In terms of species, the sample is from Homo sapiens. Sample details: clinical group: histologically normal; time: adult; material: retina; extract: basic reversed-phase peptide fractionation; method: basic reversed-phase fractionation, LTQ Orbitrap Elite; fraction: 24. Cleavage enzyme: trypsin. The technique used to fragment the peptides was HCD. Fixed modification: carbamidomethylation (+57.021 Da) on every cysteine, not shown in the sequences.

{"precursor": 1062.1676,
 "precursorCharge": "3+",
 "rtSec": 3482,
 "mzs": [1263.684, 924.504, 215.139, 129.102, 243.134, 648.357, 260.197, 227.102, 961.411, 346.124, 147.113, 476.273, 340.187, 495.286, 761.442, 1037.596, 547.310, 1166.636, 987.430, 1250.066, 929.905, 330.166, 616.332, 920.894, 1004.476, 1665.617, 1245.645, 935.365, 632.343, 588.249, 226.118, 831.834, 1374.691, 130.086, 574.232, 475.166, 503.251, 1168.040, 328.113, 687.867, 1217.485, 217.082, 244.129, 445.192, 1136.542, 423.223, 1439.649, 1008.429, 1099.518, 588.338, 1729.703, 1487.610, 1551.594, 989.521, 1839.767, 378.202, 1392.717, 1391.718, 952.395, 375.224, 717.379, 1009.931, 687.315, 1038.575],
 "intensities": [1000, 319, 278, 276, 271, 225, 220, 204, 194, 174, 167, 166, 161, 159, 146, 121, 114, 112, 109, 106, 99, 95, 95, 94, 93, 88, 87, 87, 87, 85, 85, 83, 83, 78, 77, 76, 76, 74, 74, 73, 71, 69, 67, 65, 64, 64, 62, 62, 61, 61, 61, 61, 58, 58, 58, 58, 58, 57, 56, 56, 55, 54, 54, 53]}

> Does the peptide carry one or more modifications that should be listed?
Yes, report oxidation on M11.

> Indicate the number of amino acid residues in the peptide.
The peptide has 27 residues.

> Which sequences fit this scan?
  IESEEVYHGTM(ox)EEDKQPEIYLTATDLK, 99%

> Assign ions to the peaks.
| m/z | ion |
|---|---|
| 129.102 | y1-H2O |
| 130.086 | y1-NH3 |
| 147.113 | y1 |
| 215.139 | a2 |
| 217.082 | internal-ES |
| 226.118 | internal-QP |
| 227.102 | internal-PE |
| 243.134 | b2 |
| 244.129 | internal-DK |
| 260.197 | y2 |
| 328.113 | internal-ESE-H2O |
| 330.166 | b3 |
| 340.187 | internal-PEI |
| 346.124 | internal-ESE |
| 375.224 | y3 |
| 378.202 | internal-YLT |
| 445.192 | internal-SEEV |
| 475.166 | internal-ESEE |
| 476.273 | y4 |
| 503.251 | internal-PEIY |
| 547.310 | y5 |
| 588.249 | b5 |
| 616.332 | internal-PEIYL |
| 632.343 | y11^2 |
| 648.357 | y6 |
| 687.315 | b6 |
| 687.867 | y12-NH3^2 |
| 717.379 | internal-PEIYLT |
| 761.442 | y7 |
| 924.504 | y8 |
| 952.395 | b16-H2O^2 |
| 961.411 | b16^2 |
| 987.430 | b8 |
| 1009.931 | b17^2 |
| 1037.596 | y9 |
| 1099.518 | y19^2 |
| 1166.636 | y10 |
| 1263.684 | y11 |

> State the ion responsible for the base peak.
At m/z 1263.684: y11, corresponding to the last 11 residues (PEIYLTATDLK), charge 1+.

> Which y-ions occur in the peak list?
y1, y2, y3, y4, y5, y6, y7, y8, y9, y10, y11 and y19.

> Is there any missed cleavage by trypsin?
Yes: after K15 (1 in all).

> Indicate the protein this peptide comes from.
Interphotoreceptor matrix proteoglycan 1 (IMPG1, Q17R60), residues 330 to 356.